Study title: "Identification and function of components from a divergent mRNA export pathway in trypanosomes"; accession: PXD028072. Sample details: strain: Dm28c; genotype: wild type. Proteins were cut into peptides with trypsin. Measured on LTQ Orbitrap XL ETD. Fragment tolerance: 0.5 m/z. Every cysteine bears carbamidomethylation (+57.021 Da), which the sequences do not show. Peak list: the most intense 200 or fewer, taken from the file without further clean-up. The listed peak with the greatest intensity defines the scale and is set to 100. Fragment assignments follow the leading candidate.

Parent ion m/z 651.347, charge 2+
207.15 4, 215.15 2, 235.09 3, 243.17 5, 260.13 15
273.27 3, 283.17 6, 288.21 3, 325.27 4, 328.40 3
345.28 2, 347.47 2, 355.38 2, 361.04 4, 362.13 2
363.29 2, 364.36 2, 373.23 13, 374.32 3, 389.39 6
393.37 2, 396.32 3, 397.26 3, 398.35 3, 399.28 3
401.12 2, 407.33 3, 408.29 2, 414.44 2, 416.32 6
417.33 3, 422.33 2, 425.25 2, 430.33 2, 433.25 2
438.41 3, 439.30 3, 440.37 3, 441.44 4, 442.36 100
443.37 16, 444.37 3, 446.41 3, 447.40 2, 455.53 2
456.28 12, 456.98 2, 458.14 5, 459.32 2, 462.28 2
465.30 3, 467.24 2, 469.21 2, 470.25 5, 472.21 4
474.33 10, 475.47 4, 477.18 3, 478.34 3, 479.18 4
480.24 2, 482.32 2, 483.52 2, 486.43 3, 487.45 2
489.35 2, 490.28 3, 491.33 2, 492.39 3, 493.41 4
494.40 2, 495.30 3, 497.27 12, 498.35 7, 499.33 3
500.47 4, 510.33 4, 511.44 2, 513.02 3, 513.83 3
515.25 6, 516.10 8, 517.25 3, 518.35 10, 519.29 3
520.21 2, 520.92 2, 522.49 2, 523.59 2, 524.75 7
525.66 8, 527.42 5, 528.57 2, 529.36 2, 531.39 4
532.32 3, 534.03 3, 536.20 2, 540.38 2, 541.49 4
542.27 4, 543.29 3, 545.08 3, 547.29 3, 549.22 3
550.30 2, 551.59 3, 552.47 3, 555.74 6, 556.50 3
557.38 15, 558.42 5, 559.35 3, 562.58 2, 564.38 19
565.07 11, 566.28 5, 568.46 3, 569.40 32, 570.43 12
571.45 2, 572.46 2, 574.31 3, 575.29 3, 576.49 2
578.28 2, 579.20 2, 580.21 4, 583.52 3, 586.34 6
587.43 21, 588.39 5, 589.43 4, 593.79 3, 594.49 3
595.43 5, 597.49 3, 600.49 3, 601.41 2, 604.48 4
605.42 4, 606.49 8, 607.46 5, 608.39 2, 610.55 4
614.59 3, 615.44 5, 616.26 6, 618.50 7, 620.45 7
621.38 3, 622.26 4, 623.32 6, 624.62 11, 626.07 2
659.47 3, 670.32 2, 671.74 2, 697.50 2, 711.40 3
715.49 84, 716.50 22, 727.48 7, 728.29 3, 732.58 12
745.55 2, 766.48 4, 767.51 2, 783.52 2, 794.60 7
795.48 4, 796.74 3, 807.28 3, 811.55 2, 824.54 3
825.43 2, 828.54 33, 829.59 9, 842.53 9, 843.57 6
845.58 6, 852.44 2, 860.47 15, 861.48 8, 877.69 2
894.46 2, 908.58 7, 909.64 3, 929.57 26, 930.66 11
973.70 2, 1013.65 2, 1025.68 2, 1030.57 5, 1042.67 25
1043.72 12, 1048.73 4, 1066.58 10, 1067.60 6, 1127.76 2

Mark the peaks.
288.21 y2 +IR, 442.36 y4 +PG, 557.38 y5 +D, 715.49 y7 +AS, 828.54 y8 +I, 929.57 y9 +T, 1042.67 y10 +L, 260.13 b2 +MQ, 373.23 b3 +L, 474.33 b4 +T, 587.43 b5 +I, 860.47 b8 +ASD, 243.17 b2-NH3, 456.28 b4-H2O, 569.40 b5-H2O, 727.48 b7-H2O, 842.53 b8-H2O, 374.32 b3 isotope, 443.37 y4 isotope, 475.47 b4 isotope, 558.42 y5 isotope, 588.39 b5 isotope, 716.50 y7 isotope, 728.29 b7-H2O isotope, 829.59 y8 isotope, 861.48 b8 isotope, 930.66 y9 isotope, 1043.72 y10 isotope

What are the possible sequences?
- MQLTIASDPGIR (0.99)